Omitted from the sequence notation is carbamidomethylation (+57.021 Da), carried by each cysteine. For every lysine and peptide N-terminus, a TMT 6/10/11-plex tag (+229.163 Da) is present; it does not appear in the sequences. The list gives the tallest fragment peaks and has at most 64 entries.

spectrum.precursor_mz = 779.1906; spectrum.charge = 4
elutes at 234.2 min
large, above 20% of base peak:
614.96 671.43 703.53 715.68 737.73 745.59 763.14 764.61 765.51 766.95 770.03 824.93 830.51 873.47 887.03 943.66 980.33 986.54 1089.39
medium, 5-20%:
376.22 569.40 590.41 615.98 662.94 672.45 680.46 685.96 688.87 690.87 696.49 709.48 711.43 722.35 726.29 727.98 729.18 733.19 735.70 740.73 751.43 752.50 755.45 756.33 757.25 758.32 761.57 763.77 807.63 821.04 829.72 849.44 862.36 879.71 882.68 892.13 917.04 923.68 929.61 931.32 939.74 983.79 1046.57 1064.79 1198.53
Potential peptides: {"DSNLTLLNQLLLGLQQDLHHNQK": "99%"}
Formula: C131[13C]8H231N37[15N]2O41
Calculated monoisotopic mass: 3112.7399 Da
Error: -2.1 ppm
Share of listed intensity explained: 28%
Backbone bonds with an ion: 8 of 22
Protein: Large ribosomal subunit protein bL17m (Mrpl17, Q6PDW6)
Organism: Rattus norvegicus
Observed mass: 3112.733 Da
Assignments: 376.22 -> y1, 614.96 -> b9++, 671.43 -> b10++, 727.98 -> b11++, 745.59 -> y10++, 755.45 -> y4, 830.51 -> y12++, 873.47 -> b6, 887.03 -> y13++, 943.66 -> y14++, 986.54 -> b7, 1064.79 -> y16++

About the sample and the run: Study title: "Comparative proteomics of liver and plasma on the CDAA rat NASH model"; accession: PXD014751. The sample was sourced from Rattus norvegicus. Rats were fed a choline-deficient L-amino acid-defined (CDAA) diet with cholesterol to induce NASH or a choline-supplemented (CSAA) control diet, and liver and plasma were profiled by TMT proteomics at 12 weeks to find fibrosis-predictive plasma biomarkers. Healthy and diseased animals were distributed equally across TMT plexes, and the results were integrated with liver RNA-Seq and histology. The peptides result from digestion with trypsin. Acquisition: CID on Orbitrap Fusion Lumos. Fragments were measured at unit resolution, so match them within 0.5 m/z.